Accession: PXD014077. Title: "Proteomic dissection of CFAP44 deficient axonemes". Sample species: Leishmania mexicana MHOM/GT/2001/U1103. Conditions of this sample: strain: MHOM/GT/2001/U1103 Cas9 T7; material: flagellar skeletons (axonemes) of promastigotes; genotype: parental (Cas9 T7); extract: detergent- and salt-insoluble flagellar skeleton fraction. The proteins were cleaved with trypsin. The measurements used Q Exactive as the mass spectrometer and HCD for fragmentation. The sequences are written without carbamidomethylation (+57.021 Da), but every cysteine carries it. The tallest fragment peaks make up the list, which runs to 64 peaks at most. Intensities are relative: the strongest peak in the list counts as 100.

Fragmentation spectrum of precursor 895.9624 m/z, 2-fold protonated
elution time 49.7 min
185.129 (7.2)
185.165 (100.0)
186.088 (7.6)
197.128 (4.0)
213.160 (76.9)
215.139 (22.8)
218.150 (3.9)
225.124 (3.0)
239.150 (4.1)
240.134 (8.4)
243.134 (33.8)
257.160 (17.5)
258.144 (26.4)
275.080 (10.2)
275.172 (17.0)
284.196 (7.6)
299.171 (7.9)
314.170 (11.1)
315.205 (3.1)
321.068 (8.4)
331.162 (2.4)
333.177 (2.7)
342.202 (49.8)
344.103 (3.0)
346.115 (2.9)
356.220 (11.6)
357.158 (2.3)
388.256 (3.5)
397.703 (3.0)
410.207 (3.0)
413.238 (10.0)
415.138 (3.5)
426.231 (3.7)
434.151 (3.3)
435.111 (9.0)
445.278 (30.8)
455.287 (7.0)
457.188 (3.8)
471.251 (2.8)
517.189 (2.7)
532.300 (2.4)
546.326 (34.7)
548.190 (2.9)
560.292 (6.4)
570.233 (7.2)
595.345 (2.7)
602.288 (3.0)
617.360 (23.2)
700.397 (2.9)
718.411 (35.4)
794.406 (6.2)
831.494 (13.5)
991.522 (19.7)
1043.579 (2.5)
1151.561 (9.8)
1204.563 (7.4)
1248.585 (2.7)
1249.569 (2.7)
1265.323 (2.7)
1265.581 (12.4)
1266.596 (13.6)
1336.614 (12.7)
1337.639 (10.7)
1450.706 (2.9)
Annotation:
185.129: int LA
185.165: a2
186.088: int AN
197.128: int IT-H2O
213.160: b2
215.139: int IT
225.124: int IE-H2O
243.134: int IE
257.160: y2-H2O
258.144: y2-NH3
275.080: int NC
275.172: y2
299.171: int LAN
314.170: int ELA
321.068: int CC
331.162: int TATG
342.202: b3
356.220: int IEL
388.256: y3
434.151: int CCI
435.111: int NCC
445.278: y4
455.287: b4
546.326: y5
617.360: y6
700.397: y7-H2O
718.411: y7
831.494: y8
991.522: y9
1151.561: y10
What it could be:
  VIELANCCITATGIQK (prob. 0.99)
Theoretical neutral mass: 1789.9066 Da
Intensity explained: 78%
Protein: Paraflagellar rod component (LMXM_36_4230, E9ATK7)
Position in protein: 359-374
Protein's organism: Leishmania mexicana
Measured neutral mass: 1789.910 Da
Order not shown by the fragments: V1-I2, A5-N6, Q15-K16